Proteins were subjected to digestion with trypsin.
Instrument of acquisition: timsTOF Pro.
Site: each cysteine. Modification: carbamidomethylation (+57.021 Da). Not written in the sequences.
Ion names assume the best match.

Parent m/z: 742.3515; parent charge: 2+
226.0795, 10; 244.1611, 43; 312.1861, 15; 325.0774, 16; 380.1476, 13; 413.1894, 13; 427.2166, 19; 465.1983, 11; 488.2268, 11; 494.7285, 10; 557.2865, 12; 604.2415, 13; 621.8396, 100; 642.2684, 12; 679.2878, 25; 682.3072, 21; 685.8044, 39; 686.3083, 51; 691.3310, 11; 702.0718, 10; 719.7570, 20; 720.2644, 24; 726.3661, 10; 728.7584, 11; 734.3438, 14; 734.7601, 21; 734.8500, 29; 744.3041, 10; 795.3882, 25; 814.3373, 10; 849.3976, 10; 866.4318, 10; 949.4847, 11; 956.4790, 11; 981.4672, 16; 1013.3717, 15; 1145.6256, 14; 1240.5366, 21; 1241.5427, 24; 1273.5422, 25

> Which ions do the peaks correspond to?
y12 2+ M+1 at 686.3083; y2 at 244.1611; y12 2+ at 685.8044; y7 at 795.3882; y11 at 1273.5422; b11 M+1 at 1241.5427; y6 at 682.3072; b11 at 1240.5366; b4 at 427.2166; b3 at 312.1861; y4 at 488.2268

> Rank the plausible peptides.
LPTDDFLGHEDPK
Certainty: 99%

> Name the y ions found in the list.
y2, y4, y6, y7, y11 and y12.